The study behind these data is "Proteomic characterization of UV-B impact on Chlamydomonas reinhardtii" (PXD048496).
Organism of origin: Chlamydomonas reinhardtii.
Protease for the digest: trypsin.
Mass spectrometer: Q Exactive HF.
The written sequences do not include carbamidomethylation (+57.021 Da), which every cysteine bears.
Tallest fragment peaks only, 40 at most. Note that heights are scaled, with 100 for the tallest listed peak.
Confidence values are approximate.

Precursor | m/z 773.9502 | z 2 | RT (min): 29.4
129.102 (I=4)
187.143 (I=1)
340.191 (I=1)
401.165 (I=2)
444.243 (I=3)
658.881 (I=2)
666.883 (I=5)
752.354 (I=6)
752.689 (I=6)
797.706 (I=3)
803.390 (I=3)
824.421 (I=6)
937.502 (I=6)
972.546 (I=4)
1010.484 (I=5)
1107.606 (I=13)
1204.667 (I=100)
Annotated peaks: 187.143 (a2), 666.883 (y12²⁺), 824.421 (y7), 937.502 (y8), 1107.606 (y10), 1204.667 (y11)
Assignment: TIKPGLIYTNSALR
Reliability: 90%
Modifications: none
Calculated mass: 1545.8879 Da
Error: -1.3 ppm
Cleavages seen: 5 of 13
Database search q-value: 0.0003
Precursor neutral mass: 1545.886 Da